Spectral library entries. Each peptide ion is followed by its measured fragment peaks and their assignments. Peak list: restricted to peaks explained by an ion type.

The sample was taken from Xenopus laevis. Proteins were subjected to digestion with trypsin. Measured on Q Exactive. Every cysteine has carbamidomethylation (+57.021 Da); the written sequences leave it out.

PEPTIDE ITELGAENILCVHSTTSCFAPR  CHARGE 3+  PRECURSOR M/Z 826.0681
171.113	7	int. LG
175.119	51	y1
187.144	22	a2
197.128	100	b2-H2O
213.087	7	int. TE-H2O
215.139	32	b2
231.097	9	int. TE
242.150	6	int. LGA
244.092	8	int. EN
255.143	6	y2-NH3
272.171	17	y2
326.172	42	b3-H2O
344.183	16	b3
510.250	5	int. LCVH
737.338	8	y6
838.386	9	y7
939.437	19	y8
1026.463	42	y9
1163.521	65	y10
1262.600	20	y11
1422.623	30	y12
1535.714	20	y13
Assignment confidence: 0.99

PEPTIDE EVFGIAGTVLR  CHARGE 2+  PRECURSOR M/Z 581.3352
84.045	12	E-H2O immonium
86.097	100	L/I immonium
101.071	7	int. AG-CO
102.055	8	a1
120.081	60	F immonium
129.066	4	int. AG
143.118	7	int. GI-CO
158.092	4	y1-NH3
159.077	3	int. GT
171.113	4	int. GI
175.119	16	y1
185.165	8	int. VL-CO
201.123	27	a2
205.097	4	int. FG
211.108	4	b2-H2O
213.160	3	int. VL
229.117	6	b2
358.178	5	b3-H2O
415.196	4	b4-H2O
545.340	9	y5
616.377	15	y6
786.483	3	y8
Assignment confidence: 0.99

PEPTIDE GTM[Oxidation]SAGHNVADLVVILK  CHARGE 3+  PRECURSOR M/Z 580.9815
129.102	100	y1-H2O
130.086	45	y1-NH3
131.081	34	a2
141.066	11	b2-H2O
147.113	62	y1
159.076	36	b2
187.144	8	y3++
198.087	7	int. SAG-H2O
216.098	8	int. SAG
242.186	19	y2-H2O
260.197	49	y2
286.139	7	int. VAD
300.156	9	int. ADL
312.228	19	int. LVV
328.187	21	int. DLV
373.282	33	y3
399.221	9	int. VADL
427.254	17	int. DLVV
472.350	23	y4
571.419	11	y5
684.504	6	y6
799.523	10	y7
870.566	23	y8
Assignment confidence: 0.95

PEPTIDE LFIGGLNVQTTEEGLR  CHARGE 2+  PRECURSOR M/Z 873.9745
143.118	10	int. IG-CO
158.092	7	y1-NH3
171.112	12	int. IG
175.119	35	y1
228.134	45	int. LN
233.164	100	a2
261.159	67	b2
341.217	12	int. IGGL
342.178	10	int. NVQ
345.224	33	y3
375.203	14	int. FIGG
460.291	9	a5
474.266	20	y4
488.287	8	b5
603.309	9	y5
704.357	19	y6
805.404	33	y7
915.450	18	y8-H2O
916.431	17	y8-NH3
933.461	49	y8
1032.528	26	y9
1146.572	38	y10
1259.654	10	y11
1316.671	15	y12
1373.703	39	y13
Assignment confidence: 0.99